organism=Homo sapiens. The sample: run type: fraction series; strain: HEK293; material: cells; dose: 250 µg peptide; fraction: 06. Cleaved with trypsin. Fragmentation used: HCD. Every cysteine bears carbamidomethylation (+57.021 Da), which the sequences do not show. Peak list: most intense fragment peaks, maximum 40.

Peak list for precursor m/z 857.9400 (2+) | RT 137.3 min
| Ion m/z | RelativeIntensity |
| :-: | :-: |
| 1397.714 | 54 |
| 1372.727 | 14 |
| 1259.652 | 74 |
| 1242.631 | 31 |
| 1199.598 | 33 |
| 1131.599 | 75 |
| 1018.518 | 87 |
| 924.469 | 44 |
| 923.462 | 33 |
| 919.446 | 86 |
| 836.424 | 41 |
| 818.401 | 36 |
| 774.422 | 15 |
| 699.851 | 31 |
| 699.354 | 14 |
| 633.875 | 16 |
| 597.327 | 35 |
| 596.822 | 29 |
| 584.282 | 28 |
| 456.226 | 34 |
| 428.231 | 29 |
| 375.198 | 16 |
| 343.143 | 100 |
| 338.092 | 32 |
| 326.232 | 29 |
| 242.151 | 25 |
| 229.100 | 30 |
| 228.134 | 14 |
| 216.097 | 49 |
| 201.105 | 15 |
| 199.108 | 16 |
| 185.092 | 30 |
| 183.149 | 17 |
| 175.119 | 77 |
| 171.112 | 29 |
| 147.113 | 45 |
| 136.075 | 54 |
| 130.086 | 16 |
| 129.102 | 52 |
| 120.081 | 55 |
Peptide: PMNIQLVTSQIDAQ[Deamidated]R
Match probability: 98%
Competing matches: none
Formula: C72H123N21O25S; Monoisotopic mass: 1713.8720 Da; Precursor mass error: -3.8 ppm; Intensity explained: 53%; Bonds covered: 9 of 14; Protein match: THO complex subunit 4 (ALYREF, Q86V81); Location: 175-189; Organism: Homo sapiens; Observed mass: 1713.865 Da
Ions assigned: y1 175.12, y3 375.20, y7 818.40, y8 919.45, y9 1018.52, y10 1131.60, y11 1259.65, y12 1372.73, b2 229.10, b3 343.14, b4 456.23, b5 584.28, y11-NH3 1242.63, a2 201.11, a4 428.23, SQ internal 216.10, NI internal 228.13, IQ internal 242.15